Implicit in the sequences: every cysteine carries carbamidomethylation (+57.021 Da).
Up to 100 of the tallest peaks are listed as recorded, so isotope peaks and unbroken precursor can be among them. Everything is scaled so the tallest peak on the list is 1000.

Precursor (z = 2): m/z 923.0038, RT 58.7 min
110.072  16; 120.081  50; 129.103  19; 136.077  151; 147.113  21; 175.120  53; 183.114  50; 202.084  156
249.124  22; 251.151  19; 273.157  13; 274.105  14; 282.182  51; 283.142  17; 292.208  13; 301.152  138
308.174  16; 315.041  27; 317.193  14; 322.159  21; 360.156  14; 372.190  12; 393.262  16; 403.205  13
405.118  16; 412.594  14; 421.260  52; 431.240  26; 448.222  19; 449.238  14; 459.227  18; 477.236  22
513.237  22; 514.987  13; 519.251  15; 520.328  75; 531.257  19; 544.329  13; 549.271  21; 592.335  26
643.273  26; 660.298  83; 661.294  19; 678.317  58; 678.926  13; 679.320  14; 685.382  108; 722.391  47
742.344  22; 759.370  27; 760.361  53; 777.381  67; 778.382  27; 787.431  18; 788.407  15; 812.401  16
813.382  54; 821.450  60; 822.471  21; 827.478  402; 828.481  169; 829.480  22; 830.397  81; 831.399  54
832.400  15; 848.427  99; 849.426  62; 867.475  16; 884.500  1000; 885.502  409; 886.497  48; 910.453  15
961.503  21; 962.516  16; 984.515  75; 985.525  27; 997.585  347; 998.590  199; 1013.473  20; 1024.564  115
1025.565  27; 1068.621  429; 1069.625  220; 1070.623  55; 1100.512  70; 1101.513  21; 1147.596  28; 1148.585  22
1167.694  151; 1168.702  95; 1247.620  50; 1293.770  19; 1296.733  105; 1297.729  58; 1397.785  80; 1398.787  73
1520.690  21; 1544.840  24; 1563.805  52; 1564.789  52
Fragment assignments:
* 175.120 = y_1 +R
* 317.193 = y_3 +AA
* 431.240 = y_4 +N
* 544.329 = y_5 +L
* 827.478 = y_8 +PSV
* 884.500 = y_9 +G
* 997.585 = y_10 +I
* 1068.621 = y_11 +A
* 1167.694 = y_12 +V
* 1296.733 = y_13 +E
* 1397.785 = y_14 +T
* 1544.840 = y_15 +F
* 822.471 = y_16++ +V
* 202.084 = b_2 +SN
* 301.152 = b_3 +V
* 448.222 = b_4 +F
* 549.271 = b_5 +T
* 678.317 = b_6 +E
* 777.381 = b_7 +V
* 848.427 = b_8 +A
* 961.503 = b_9 +I
* 867.475 = y_9-NH3
* 283.142 = b_3-H2O
* 531.257 = b_5-H2O
* 660.298 = b_6-H2O
* 759.370 = b_7-H2O
* 760.361 = b_7-NH3
* 273.157 = a_3
* 249.124 = int. FT
* 477.236 = int. VFTE
* 120.081 = F immonium
* 679.320 = b_6 isotope
* 778.382 = b_7 isotope
* 828.481 = y_8 isotope
* 829.480 = y_8 2nd isotope
* 849.426 = b_8 isotope
* 885.502 = y_9 isotope
* 886.497 = y_9 2nd isotope
* 998.590 = y_10 isotope
* 1069.625 = y_11 isotope
* 1070.623 = y_11 2nd isotope
* 1168.702 = y_12 isotope
* 1297.729 = y_13 isotope
* 1398.787 = y_14 isotope
Peptide matches: {"SNVFTEVAIGPSVLNAAR": 0.99}
Modified residues: none | Elemental formula: C81H133N23O26 | Precursor neutral mass: 1843.993 Da | Order taken from the database: S1-N2, P11-V13

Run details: The sample comes from Homo sapiens. The spectra were recorded with HCD fragmentation.